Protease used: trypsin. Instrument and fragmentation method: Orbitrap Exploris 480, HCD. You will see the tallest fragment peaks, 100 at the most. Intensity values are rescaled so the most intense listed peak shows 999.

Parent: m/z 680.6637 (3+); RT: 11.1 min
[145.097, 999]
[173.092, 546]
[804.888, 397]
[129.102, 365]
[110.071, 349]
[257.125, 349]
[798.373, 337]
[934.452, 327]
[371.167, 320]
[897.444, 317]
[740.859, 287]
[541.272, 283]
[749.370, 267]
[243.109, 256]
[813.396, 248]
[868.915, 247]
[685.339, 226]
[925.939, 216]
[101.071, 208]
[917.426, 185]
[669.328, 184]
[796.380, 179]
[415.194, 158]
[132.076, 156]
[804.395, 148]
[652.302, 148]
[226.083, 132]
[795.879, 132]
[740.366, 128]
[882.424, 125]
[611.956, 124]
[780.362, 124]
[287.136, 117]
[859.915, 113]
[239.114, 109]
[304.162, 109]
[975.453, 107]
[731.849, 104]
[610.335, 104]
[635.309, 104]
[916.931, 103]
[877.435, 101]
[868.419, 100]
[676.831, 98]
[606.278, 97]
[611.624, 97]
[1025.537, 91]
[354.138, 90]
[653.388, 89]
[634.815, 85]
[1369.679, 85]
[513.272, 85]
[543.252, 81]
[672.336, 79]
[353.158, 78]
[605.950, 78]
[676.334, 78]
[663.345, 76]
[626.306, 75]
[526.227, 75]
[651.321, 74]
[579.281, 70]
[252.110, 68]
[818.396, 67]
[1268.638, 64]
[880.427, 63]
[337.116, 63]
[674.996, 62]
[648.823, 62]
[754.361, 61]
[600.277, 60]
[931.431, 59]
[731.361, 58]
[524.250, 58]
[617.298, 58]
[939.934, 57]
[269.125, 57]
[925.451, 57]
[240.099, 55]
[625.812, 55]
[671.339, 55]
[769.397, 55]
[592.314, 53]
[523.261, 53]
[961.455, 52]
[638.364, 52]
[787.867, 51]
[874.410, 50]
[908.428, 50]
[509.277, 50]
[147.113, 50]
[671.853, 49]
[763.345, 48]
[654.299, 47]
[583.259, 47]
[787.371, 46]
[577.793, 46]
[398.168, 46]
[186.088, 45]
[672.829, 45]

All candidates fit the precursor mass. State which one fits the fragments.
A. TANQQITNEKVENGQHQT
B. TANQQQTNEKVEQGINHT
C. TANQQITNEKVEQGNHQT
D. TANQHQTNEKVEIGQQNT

Which one? B, TANQQQTNEKVEQGINHT.

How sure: 0.99
Assignments:
* 101.071 = Q immonium
* 110.071 = H immonium
* 145.097 = a2
* 173.092 = b2
* 186.088 = y3^2
* 239.114 = y2-18
* 243.109 = int(NQ)
* 252.110 = int(NH)
* 257.125 = y2
* 269.125 = b3-18
* 287.136 = b3
* 353.158 = y3-18
* 354.138 = y3-17
* 371.167 = y3
* 398.168 = b4-17
* 415.194 = b4
* 513.272 = y9^2
* 523.261 = y5-18
* 524.250 = y5-17
* 526.227 = b5-17
* 541.272 = y5
* 543.252 = b5
* 577.793 = y10^2
* 625.812 = y11-18^2
* 626.306 = y11-17^2
* 634.815 = y11^2
* 651.321 = y6-18
* 652.302 = y6-17
* 669.328 = y6
* 676.334 = y12-18^2
* 676.831 = y12-17^2
* 685.339 = y12^2
* 740.366 = y13-18^2
* 740.859 = y13-17^2
* 749.370 = y13^2
* 780.362 = y7-18
* 798.373 = y7
* 804.395 = y14-18^2
* 804.888 = y14-17^2
* 813.396 = y14^2
* 868.419 = y15-18^2
* 868.915 = y15-17^2
* 877.435 = y15^2
* 897.444 = y8
* 925.451 = y16-18^2
* 925.939 = y16-17^2
* 934.452 = y16^2
* 961.455 = y17-17^2
* 1025.537 = y9
* 1369.679 = y12